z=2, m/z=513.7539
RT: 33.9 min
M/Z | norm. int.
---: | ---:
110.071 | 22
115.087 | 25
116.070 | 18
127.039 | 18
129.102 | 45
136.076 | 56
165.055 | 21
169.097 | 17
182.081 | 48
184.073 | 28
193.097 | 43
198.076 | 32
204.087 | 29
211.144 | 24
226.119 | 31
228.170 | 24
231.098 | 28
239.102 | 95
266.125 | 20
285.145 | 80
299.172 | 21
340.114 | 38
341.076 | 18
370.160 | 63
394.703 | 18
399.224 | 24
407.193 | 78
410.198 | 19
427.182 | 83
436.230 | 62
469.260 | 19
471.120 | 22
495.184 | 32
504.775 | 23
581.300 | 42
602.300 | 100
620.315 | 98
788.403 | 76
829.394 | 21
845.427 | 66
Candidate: HQVAPSPAGY
Confidence in the match: 99%
Modifications: none; Molecular formula: C46H67N13O14; Calculated mass: 1025.4930 Da; Intensity explained: 50%; Cleavages seen: 5 of 9; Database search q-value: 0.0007
Fragment ions:
110.071 immonium H
136.076 immonium Y
169.097 internal AP
182.081 y1
226.119 internal PAG
239.102 y2
266.125 b2
299.172 internal QVA
394.703 b8(2+)
407.193 y4
436.230 b4
602.300 b6-H2O
620.315 b6
788.403 b8
845.427 b9

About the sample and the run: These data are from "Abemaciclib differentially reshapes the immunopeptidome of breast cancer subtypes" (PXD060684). The sample analysed here came from Homo sapiens. Conditions of this sample: strain: CAMA-1; material: cell line; health: breast adenocarcinoma (HR+); treatment: abemaciclib. Peptides analyzed as is, no protease digest. The spectra were recorded on LTQ FT.